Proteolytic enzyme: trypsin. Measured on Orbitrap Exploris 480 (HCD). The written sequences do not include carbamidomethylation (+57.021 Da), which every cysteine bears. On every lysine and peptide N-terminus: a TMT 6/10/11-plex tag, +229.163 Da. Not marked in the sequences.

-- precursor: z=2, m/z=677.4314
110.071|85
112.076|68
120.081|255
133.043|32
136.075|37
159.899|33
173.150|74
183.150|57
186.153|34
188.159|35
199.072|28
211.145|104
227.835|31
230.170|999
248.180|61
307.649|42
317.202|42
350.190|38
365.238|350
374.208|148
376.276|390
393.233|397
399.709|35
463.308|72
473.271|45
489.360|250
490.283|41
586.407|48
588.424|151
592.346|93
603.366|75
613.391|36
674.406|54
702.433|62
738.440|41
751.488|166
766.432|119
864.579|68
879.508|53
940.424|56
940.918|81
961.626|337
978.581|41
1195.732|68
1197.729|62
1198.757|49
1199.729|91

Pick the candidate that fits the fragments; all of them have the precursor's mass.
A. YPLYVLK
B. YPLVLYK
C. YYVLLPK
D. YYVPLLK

Final answer: A, YPLYVLK. Matched ions (b and y): 11 for A, 9 for B, 5 for C and 5 for D.

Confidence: almost certain, 99%
Annotation:
376.28	y1
489.36	y2
588.42	y3
751.49	y4
864.58	y5
961.63	y6
393.23	b1
490.28	b2
603.37	b3
766.43	b4
978.58	b6
365.24	a1
738.44	a4
183.15	internal-PL-CO
211.15	internal-PL
374.21	internal-PLY
473.27	internal-PLYV
136.08	imm(Y)
230.17	tag ion